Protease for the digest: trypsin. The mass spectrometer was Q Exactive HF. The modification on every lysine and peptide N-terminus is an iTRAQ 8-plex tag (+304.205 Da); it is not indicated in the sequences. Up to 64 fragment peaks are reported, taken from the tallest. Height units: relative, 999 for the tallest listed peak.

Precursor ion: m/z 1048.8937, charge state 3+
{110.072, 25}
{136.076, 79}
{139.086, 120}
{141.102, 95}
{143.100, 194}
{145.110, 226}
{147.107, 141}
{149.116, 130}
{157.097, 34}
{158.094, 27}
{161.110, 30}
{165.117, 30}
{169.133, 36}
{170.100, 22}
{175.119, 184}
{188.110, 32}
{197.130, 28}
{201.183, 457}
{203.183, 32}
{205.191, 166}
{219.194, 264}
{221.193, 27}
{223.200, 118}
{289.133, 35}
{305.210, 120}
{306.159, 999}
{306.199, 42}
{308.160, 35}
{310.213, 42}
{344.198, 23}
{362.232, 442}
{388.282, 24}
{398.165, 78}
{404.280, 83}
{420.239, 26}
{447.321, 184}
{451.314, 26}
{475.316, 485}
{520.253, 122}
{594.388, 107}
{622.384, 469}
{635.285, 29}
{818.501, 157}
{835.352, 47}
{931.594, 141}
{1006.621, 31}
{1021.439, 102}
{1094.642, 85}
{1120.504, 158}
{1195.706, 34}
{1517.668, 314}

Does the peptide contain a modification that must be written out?
None to report.

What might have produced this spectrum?
GIFPVLYTKPANDVWAEDVDMR, very strong

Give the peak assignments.
* 175.119 = y1
* 306.159 = y2
* 520.253 = y4
* 635.285 = y5
* 835.352 = y7
* 1021.439 = y8
* 1120.504 = y9
* 1517.668 = y13
* 362.232 = b1
* 475.316 = b2
* 622.384 = b3
* 818.501 = b5
* 931.594 = b6
* 1094.642 = b7
* 1195.706 = b8
* 158.094 = y1-NH3
* 289.133 = y2-NH3
* 447.321 = a2
* 594.388 = a3
* 169.133 = internal PV-CO
* 197.130 = internal PV
* 310.213 = internal PVL
* 344.198 = internal FPV
* 398.165 = internal PAND
* 1006.621 = internal PVLYTK
* 136.076 = imm(Y)
* 305.210 = cleaved tag

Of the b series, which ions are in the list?
b1, b2, b3, b5, b6, b7 and b8.

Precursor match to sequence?
From the calculated m/z, 1048.8931, an error of +0.6 ppm follows.